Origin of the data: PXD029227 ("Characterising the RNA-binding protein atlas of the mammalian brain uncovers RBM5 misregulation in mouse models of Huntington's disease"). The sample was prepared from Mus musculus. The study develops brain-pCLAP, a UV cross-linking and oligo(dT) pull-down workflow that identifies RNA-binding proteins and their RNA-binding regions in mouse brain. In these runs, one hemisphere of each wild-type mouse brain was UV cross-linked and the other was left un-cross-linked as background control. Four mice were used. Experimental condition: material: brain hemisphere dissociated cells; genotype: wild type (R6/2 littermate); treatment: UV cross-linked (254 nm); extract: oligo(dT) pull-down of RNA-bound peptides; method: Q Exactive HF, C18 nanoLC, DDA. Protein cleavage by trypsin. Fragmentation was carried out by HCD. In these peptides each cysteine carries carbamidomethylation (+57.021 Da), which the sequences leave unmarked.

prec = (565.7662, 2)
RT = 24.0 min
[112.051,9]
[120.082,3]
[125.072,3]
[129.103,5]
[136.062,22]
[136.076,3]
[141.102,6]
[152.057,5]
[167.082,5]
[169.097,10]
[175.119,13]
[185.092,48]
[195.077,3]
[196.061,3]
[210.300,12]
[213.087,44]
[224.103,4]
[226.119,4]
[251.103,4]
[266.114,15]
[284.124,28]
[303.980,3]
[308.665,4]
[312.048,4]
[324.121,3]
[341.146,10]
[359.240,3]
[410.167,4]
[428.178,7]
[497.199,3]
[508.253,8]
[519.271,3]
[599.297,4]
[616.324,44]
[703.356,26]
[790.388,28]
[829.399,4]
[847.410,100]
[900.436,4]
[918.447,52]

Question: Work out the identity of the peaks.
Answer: 175.12 y(1) +R | 359.24 y(3) +AL | 519.27 y(4) +C | 616.32 y(5) +P | 308.67 y(5)(2+) | 703.36 y(6) +S | 790.39 y(7) +S | 847.41 y(8) +G | 918.45 y(9) +A | 508.25 y(10)(2+) +P | 213.09 b(2) +DP | 284.12 b(3) +A | 341.15 b(4) +G | 428.18 b(5) +S | 599.30 y(5)-NH3 | 829.40 y(8)-H2O | 900.44 y(9)-H2O | 195.08 b(2)-H2O | 266.11 b(3)-H2O | 410.17 b(5)-H2O | 497.20 b(6)-H2O | 185.09 a(2) | 141.10 internal-PA-CO | 169.10 internal-PA | 226.12 internal-PAG

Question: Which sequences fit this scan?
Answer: DPAGSSPCALR
Probability: 99%